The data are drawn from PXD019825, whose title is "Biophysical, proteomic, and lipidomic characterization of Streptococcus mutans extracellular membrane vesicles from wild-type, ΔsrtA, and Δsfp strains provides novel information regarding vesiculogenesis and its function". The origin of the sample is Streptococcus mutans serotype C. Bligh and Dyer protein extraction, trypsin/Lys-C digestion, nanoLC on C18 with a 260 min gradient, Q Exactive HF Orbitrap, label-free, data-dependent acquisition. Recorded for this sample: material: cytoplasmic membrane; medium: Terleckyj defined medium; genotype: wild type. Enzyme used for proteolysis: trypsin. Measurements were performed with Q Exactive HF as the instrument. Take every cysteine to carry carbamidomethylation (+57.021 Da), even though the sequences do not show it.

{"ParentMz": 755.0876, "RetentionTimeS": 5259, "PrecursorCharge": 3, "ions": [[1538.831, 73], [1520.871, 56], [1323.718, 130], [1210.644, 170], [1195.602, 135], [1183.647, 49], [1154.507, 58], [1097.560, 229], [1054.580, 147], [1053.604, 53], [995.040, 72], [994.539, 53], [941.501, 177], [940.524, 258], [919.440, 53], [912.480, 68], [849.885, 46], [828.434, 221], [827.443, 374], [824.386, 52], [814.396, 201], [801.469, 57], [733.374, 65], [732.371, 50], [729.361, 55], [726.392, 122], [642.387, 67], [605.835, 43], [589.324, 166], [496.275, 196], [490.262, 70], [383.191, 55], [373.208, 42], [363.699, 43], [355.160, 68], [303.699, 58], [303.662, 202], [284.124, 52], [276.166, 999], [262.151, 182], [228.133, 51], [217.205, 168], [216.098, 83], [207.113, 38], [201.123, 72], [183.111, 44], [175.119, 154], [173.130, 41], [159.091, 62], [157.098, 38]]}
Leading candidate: GVSVALRNDANLLLTHVVDTR
Estimated confidence: 0.99
Also possible: none
Mods: none | Formula: C97H167N31O31 | Mass error: -1.5 ppm | Backbone bonds with an ion: 11 of 20 | Taxon: Streptococcus mutans | Neutral mass: 2262.241 Da | Order not fixed by the main ion series: G1-V2, S3-D9, A10-N11, V18-D19
Fragment assignments:
157.098  b2
175.119  y1
228.133  NL internal
276.166  y2
363.699  y6^2+
490.262  y4
589.324  y5
605.835  b12^2+
726.392  y6
827.443  y7
912.480  b9
940.524  y8
994.539  b19^2+
995.040  b19^2+ 13C
1053.604  y9
1097.560  b11
1210.644  b12
1323.718  b13
1520.871  b15-NH3